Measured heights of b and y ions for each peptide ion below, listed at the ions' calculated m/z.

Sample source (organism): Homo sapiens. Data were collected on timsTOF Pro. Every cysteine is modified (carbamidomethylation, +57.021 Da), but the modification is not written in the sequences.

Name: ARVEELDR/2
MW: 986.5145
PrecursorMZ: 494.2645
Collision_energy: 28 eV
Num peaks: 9
290.146 66 y2
403.230 45 y3
456.257 62 b4
532.273 63 y4
585.299 100 b5
661.315 72 y5
698.383 49 b6
760.384 70 y6
813.410 66 b7

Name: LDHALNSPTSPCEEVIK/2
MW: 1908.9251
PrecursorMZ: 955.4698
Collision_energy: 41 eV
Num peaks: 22
260.197 36 y2
359.265 67 y3
366.177 55 b3
437.214 66 b4
488.308 65 y4
550.298 83 b5
617.350 24 y5
664.341 100 b6
751.373 65 b7
848.426 21 b8
874.434 40 y7
949.474 10 b9
961.466 39 y8
1036.506 36 b10
1159.566 62 y10
1246.598 43 y11
1293.589 30 b12
1360.641 48 y12
1473.725 36 y13
1544.762 53 y14
1551.674 10 b14
1650.743 46 b15

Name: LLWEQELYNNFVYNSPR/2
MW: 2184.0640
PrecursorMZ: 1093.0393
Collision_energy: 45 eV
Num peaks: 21
272.172 55 y2
359.204 41 y3
413.255 49 b3
473.247 74 y4
542.297 96 b4
636.310 86 y5
670.356 100 b5
735.378 71 y6
799.398 54 b6
882.447 56 y7
912.483 73 b7
996.490 46 y8
1075.546 37 b8
1110.533 67 y9
1189.589 41 b9
1273.596 71 y10
1303.632 12 b10
1386.680 34 y11
1450.700 30 b11
1515.723 35 y12
1643.781 29 y13

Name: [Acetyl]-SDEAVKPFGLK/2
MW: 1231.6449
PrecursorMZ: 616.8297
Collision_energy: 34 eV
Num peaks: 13
245.077 52 b2
260.197 84 y2
317.218 100 y3
374.119 11 b3
445.157 65 b4
544.225 26 b5
561.340 86 y5
689.434 56 y6
769.373 28 b7
788.503 59 y7
859.540 64 y8
988.583 46 y9
1103.609 26 y10

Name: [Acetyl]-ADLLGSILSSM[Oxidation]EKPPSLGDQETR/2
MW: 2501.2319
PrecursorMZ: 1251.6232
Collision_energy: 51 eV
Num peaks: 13
342.166 97 b3
533.268 90 y4
599.304 15 b6
648.295 100 y5
705.316 86 y6
712.388 92 b7
818.400 61 y7
825.472 14 b8
905.432 14 y8
1002.485 69 y9
1099.538 44 y10
1227.633 97 y11
1275.614 14 b12

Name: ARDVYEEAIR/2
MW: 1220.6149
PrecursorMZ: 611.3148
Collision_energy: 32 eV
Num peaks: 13
288.203 37 y2
343.172 44 b3
359.240 33 y3
488.283 73 y4
605.304 31 b5
617.325 29 y5
734.347 100 b6
780.389 85 y6
863.389 17 b7
879.457 15 y7
934.427 37 b8
994.484 76 y8
1047.510 25 b9

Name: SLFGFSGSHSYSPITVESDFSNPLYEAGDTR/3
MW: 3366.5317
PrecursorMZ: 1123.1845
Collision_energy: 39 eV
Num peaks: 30
276.167 85 y2
391.194 66 y3
448.215 46 y4
511.251 91 y9²⁺
519.252 57 y5
552.282 52 b5
648.295 30 y6
784.873 65 b15²⁺
786.352 92 y14²⁺
811.358 15 y7
834.407 11 b16²⁺
898.928 51 b17²⁺
924.442 11 y8
942.444 54 b18²⁺
999.958 48 b19²⁺
1021.495 44 y9
1056.000 63 y19²⁺
1073.492 95 b20²⁺
1099.516 22 y20²⁺
1117.008 24 b21²⁺
1135.538 27 y10
1170.521 13 b11
1174.029 81 b22²⁺
1222.556 100 b23²⁺
1222.570 34 y11
1224.564 46 y22²⁺
1257.553 43 b12
1279.098 25 b24²⁺
1510.681 40 y28²⁺
1571.697 30 y14